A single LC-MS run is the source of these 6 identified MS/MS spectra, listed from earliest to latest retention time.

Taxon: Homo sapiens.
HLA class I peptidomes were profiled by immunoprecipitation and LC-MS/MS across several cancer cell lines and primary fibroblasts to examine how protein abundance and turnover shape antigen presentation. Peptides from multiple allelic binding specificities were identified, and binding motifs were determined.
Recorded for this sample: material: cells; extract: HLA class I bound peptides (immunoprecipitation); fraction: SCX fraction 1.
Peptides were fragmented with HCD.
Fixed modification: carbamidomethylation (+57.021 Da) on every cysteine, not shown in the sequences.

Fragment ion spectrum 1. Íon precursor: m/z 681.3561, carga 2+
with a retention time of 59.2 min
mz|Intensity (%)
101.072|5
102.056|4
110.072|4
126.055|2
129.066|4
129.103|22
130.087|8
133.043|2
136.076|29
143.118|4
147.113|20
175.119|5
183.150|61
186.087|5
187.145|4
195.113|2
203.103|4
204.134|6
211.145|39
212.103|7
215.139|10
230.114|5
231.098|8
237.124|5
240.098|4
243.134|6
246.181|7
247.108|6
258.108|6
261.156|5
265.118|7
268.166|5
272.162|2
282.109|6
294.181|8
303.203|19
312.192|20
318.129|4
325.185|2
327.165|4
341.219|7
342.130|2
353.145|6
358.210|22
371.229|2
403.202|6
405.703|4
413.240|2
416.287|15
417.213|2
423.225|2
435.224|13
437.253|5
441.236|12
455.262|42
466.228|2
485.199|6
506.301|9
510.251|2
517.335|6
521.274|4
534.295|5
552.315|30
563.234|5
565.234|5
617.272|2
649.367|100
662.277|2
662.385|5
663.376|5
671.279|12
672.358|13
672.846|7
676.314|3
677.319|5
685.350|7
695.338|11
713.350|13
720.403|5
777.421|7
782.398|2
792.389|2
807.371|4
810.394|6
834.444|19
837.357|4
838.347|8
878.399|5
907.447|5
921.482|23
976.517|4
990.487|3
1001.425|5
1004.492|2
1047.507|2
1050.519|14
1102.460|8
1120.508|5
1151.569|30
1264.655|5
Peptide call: PLTQ[+0.9840]SGGAPPPPGGK
Match confidence: secure, 99%
Peak identities: GA-CO internal at 101.07, GA internal at 129.07, y1-H2O at 129.10, y1-NH3 at 130.09, y1 at 147.11, a2 at 183.15, GGA internal at 186.09, LT-CO internal at 187.15, PP internal at 195.11, TQ[+0.9840]-CO internal at 203.10, y2 at 204.13, b2 at 211.15, PGG internal at 212.10, LT internal at 215.14, TQ[+0.9840] internal at 231.10, y3 at 261.16, b3-H2O at 294.18, b3 at 312.19, TQ[+0.9840]S internal at 318.13, y7^2 at 325.19, y4 at 358.21, a4 at 413.24, b4-H2O at 423.23, b4 at 441.24, y5 at 455.26, b5-H2O at 510.25, y6 at 552.32, y7 at 649.37, parent-H2O^2 at 672.36, parent-NH3^2 at 672.85, a8 at 685.35, b8-H2O at 695.34, b8 at 713.35, y8 at 720.40, y9 at 777.42, b9-H2O at 792.39, b9 at 810.39, y10 at 834.44, b10 at 907.45, y11 at 921.48, y12 at 1050.52, y13 at 1151.57, y14 at 1264.66

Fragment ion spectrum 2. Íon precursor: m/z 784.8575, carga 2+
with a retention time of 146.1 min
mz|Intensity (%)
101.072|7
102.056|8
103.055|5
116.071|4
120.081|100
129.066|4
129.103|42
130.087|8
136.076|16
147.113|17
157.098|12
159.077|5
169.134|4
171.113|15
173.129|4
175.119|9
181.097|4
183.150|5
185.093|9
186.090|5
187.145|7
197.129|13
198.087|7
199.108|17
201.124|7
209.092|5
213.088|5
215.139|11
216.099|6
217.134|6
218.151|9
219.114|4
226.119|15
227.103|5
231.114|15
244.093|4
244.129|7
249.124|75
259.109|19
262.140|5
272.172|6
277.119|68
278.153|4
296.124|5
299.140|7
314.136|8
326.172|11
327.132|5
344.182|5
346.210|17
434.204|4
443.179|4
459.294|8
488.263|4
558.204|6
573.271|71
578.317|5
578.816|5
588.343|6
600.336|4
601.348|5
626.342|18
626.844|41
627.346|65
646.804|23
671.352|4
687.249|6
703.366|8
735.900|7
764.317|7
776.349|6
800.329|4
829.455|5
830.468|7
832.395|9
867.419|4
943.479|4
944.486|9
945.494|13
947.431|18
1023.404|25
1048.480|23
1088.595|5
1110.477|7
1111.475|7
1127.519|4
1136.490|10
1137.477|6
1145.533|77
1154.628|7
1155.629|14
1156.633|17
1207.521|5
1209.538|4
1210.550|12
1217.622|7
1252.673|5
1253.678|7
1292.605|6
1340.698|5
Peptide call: Q[+0.9840]FFPTDEDEIGAAK
Match confidence: secure, 99%
Peak identities: GA-CO internal at 101.07, a1 at 102.06, imm(F) at 120.08, GA internal at 129.07, y1-H2O at 129.10, y1-NH3 at 130.09, y1 at 147.11, IG internal at 171.11, PT-H2O internal at 181.10, PT internal at 199.11, y2-NH3 at 201.12, y2 at 218.15, a2 at 249.12, b2-H2O at 259.11, b2 at 277.12, PTD-H2O internal at 296.12, PTD internal at 314.14, y4 at 346.21, PTDE internal at 443.18, y5 at 459.29, PTDED internal at 558.20, y11^2 at 573.27, y6 at 588.34, y12^2 at 646.80, PTDEDE internal at 687.25, y7 at 703.37, parent-NH3^2 at 776.35, y9 at 947.43, y10 at 1048.48, y11-H2O at 1127.52, y11 at 1145.53, y12 at 1292.61

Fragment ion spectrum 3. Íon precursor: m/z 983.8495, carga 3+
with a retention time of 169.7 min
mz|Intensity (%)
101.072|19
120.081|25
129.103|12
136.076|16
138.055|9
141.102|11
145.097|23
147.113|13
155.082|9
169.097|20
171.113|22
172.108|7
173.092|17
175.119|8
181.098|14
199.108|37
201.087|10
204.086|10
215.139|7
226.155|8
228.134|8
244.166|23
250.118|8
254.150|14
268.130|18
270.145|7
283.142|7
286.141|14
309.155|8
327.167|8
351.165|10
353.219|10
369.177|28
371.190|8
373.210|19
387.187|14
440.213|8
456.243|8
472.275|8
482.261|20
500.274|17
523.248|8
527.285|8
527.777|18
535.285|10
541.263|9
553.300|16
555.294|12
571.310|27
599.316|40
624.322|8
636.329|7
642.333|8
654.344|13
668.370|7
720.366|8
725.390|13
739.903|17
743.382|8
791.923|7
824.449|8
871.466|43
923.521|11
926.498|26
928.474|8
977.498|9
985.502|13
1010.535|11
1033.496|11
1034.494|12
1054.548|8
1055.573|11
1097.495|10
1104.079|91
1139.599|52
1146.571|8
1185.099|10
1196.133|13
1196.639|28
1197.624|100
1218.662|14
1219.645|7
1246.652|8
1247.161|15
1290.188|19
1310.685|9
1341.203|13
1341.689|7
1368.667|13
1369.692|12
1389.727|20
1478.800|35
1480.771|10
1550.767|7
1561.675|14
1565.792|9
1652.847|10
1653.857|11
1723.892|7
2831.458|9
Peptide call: TAPTSTIAPGVVMASSPALPTQPAEEAARK
Match confidence: secure, 99%
Peak identities: imm(Q) at 101.07, y1-H2O at 129.10, a2 at 145.10, y1 at 147.11, b2-H2O at 155.08, b2 at 173.09, PGV internal at 254.15, PTS-H2O internal at 268.13, b3 at 270.15, PTS internal at 286.14, PTQ-H2O internal at 309.16, PTQ internal at 327.17, PGVV internal at 353.22, b4 at 371.19, STIA internal at 373.21, PTST internal at 387.19, b5-H2O at 440.21, y9^2 at 500.27, b6-H2O at 541.26, PGVVMA internal at 555.29, PTSTIA internal at 571.31, y11^2 at 599.32, b7-H2O at 654.34, b8-H2O at 725.39, y14^2 at 739.90, b8 at 743.38, y8 at 871.47, y19^2 at 977.50, y22^2 at 1104.08, y23^2 at 1139.60, y24^2 at 1196.13, y24^2 iso1 at 1196.64, y11 at 1197.62, y25^2 at 1246.65, y25^2 iso1 at 1247.16, y26^2 at 1290.19, y12 at 1310.69, y14 at 1478.80, b17-H2O at 1550.77, y16 at 1652.85, y16 iso1 at 1653.86, y17 at 1723.89, y29-NH3 at 2831.46

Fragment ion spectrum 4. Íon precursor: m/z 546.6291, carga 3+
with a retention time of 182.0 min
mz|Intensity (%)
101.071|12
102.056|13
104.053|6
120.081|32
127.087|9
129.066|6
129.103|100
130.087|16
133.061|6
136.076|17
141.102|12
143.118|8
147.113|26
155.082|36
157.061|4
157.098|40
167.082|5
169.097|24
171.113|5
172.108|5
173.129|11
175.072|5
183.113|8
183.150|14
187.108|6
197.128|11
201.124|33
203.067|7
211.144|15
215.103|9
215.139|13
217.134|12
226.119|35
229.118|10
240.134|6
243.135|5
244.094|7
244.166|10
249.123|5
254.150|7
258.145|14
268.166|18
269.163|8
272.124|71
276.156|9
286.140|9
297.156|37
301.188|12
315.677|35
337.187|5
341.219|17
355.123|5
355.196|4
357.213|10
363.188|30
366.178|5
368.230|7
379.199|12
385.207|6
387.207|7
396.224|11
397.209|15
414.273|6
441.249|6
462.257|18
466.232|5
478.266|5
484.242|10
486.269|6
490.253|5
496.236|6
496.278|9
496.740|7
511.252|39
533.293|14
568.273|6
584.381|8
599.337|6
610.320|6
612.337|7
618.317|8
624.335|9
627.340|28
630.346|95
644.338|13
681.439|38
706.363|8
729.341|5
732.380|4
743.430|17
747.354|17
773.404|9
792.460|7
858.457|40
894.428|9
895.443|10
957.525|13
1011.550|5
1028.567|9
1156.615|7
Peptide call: GVN[+0.9840]LPGAAVDLPAVSEK
Match confidence: secure, 99%
Peak identities: GA-CO internal at 101.07, imm(E) at 102.06, PG-CO internal at 127.09, GA internal at 129.07, a2 at 129.10, y1-NH3 at 130.09, PA-CO internal at 141.10, AV-CO internal at 143.12, y1 at 147.11, PG internal at 155.08, b2 at 157.10, PA internal at 169.10, AV internal at 171.11, LP-CO internal at 183.15, VS internal at 187.11, N[+0.9840]L-CO internal at 201.12, LP internal at 211.14, VN[+0.9840] internal at 215.10, PGA internal at 226.12, N[+0.9840]L internal at 229.12, y2-H2O at 258.15, LPG internal at 268.17, b3 at 272.12, y2 at 276.16, AVD internal at 286.14, PGAA internal at 297.16, y6^2 at 315.68, PAVS internal at 355.20, a4 at 357.21, y3 at 363.19, b4 at 385.21, PGAAV internal at 396.22, DLPA internal at 397.21, y4 at 462.26, PAVSE internal at 484.24, PGAAVD internal at 511.25, y5 at 533.29, b7 at 610.32, y6-H2O at 612.34, y13^2 at 627.34, y6 at 630.35, y7 at 743.43, y8 at 858.46, y9 at 957.53, y10 at 1028.57, y12 at 1156.62

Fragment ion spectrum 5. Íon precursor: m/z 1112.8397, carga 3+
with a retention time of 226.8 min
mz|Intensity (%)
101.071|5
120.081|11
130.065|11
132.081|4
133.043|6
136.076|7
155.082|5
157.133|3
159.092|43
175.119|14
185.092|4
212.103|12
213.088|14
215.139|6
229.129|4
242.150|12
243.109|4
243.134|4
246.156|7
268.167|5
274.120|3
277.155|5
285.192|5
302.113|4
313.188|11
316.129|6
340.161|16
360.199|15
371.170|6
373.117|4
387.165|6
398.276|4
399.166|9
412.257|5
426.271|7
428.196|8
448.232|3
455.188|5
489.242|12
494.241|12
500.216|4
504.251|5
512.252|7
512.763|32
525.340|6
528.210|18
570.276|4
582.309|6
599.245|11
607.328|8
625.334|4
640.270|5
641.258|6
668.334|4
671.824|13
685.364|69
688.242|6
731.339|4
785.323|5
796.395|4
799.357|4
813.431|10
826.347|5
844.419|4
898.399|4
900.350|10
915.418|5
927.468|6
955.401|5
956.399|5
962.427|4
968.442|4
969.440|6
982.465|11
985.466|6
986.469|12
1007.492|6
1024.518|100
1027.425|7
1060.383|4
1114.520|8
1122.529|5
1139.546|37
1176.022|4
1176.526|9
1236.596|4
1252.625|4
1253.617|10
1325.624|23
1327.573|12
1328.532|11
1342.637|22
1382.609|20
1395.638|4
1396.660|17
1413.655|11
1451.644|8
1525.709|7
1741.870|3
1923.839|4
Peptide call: ALGALVDN[+0.9840]CAPGLCPDWEAWDPNQPVENAR
Match confidence: secure, 99%
Peak identities: imm(Q) at 101.07, imm(C(cam)) at 133.04, PG internal at 155.08, a2 at 157.13, imm(W) at 159.09, y1 at 175.12, PD-CO internal at 185.09, PN internal at 212.10, PD internal at 213.09, y2-NH3 at 229.13, b3 at 242.15, NQ internal at 243.11, y2 at 246.16, PGL internal at 268.17, DW-CO internal at 274.12, a4 at 285.19, DW internal at 302.11, b4 at 313.19, WE internal at 316.13, PNQ internal at 340.16, y3 at 360.20, CPD internal at 373.12, WEA internal at 387.17, a5 at 398.28, PDW internal at 399.17, b5 at 426.27, PGLC internal at 428.20, DPNQ internal at 455.19, y4 at 489.24, y9-NH3^2 at 504.25, y9^2 at 512.76, b6 at 525.34, PDWE internal at 528.21, y10^2 at 570.28, PDWEA internal at 599.25, y6-NH3 at 668.33, y6 at 685.36, PDWEAW internal at 785.32, y7-NH3 at 796.40, y7 at 813.43, b9-NH3 at 898.40, b9 at 915.42, y8 at 927.47, y16^2 at 962.43, b10-H2O at 968.44, b10-NH3 at 969.44, b10 at 986.47, y9-NH3 at 1007.49, y9 at 1024.52, b12-H2O at 1122.53, y10 at 1139.55, y20^2 at 1176.02, y20^2 iso1 at 1176.53, b13-NH3 at 1236.60, b13 at 1253.62, y11 at 1325.62, b14-H2O at 1395.64, y12 at 1396.66, b14 at 1413.66, y13 at 1525.71

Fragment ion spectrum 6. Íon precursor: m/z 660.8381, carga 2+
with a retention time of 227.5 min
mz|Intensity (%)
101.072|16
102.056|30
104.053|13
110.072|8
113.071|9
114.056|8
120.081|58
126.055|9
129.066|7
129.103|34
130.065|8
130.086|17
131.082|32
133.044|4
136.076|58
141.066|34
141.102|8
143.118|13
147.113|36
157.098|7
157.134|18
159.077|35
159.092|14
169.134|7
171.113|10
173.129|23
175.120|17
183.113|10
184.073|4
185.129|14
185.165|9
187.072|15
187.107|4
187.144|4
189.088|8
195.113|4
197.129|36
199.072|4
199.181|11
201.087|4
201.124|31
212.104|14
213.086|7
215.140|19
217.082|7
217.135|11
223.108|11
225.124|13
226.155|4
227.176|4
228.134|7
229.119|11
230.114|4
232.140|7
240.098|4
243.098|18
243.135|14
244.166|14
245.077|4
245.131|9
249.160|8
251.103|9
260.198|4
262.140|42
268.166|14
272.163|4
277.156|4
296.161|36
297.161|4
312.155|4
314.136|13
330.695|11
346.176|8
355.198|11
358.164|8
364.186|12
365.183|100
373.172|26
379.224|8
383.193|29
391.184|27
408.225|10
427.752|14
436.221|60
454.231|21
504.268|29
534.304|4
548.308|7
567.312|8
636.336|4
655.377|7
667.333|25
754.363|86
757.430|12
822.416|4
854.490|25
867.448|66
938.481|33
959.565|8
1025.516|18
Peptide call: [-17.0265]-QLASALSYLEDK
Match confidence: secure, 99%
Peak identities: imm(Q) at 101.07, imm(E) at 102.06, y1-H2O at 129.10, y1-NH3 at 130.09, AS-CO internal at 131.08, imm(Y) at 136.08, AS-H2O internal at 141.07, y1 at 147.11, LA-CO internal at 157.13, AS internal at 159.08, LS-CO internal at 173.13, LS-H2O internal at 183.11, LA internal at 185.13, a2 at 197.13, LS internal at 201.12, ASA-H2O internal at 212.10, LE-CO internal at 215.14, ED-CO internal at 217.08, SY-CO internal at 223.11, b2 at 225.12, ASA internal at 230.11, LE internal at 243.14, ED internal at 245.08, YL-CO internal at 249.16, SY internal at 251.10, y2 at 262.14, a3 at 268.17, LAS internal at 272.16, YL internal at 277.16, b3 at 296.16, LSY-H2O internal at 346.18, a4 at 355.20, LED internal at 358.16, LSY internal at 364.19, b4-H2O at 365.18, y3-H2O at 373.17, b4 at 383.19, y3 at 391.18, b5-H2O at 436.22, b5 at 454.23, y4 at 504.27, b6 at 567.31, b7-H2O at 636.34, y5 at 667.33, y6 at 754.36, y7 at 867.45, y8 at 938.48, y9 at 1025.52